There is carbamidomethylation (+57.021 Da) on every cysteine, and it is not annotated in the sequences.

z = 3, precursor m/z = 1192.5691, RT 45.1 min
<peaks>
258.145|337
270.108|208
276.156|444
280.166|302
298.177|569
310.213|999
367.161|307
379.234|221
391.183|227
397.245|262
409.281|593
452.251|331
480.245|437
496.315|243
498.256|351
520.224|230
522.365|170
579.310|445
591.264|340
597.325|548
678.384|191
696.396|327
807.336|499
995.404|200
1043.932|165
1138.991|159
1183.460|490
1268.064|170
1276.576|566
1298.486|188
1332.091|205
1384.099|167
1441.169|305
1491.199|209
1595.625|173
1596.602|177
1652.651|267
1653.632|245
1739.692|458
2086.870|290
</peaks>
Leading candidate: EASPLVVISQPAPISPHLSGPAEDSSSDSEAEDEK
ID confidence: 99%
Also possible: n/a
PTMs: none; Elemental formula: C151H239N39O61; Precursor mass error: +1.6 ppm; Cleavages seen: 17 of 34; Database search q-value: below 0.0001; Taxon: Homo sapiens; Observed mass: 3574.685 Da
Fragment matches:
258.145 → y2-H2O
270.108 → b3-H2O
276.156 → y2
280.166 → int SPL-H2O
298.177 → int SPL
310.213 → int PLV
367.161 → b4-H2O
379.234 → int PAPI
391.183 → y3
397.245 → int SPLV
409.281 → int PLVV
480.245 → b5-H2O
498.256 → b5
520.224 → y4
522.365 → int PLVVI
579.310 → b6-H2O
591.264 → y5
597.325 → b6
678.384 → b7-H2O
696.396 → b7
807.336 → y7
995.404 → y19^2+
1043.932 → y20^2+
1183.460 → y11
1268.064 → y25-NH3^2+
1276.576 → y25^2+
1298.486 → y12
1332.091 → y26-NH3^2+
1384.099 → y27^2+
1595.625 → y15
1652.651 → y16
1739.692 → y17
2086.870 → y20

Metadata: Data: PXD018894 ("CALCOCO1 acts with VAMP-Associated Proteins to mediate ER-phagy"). In terms of species, the sample is from Homo sapiens. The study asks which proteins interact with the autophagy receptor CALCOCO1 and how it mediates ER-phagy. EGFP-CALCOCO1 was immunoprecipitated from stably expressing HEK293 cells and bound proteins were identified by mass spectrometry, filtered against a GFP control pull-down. Sample details: strain: Flp-In T-REx HEK293; material: cell lysate; genotype: stable expression of EGFP-CALCOCO1; treatment: bait: EGFP-CALCOCO1; extract: GFP immunoprecipitate. enzyme=trypsin. Which instrument and fragmentation? Q Exactive and HCD.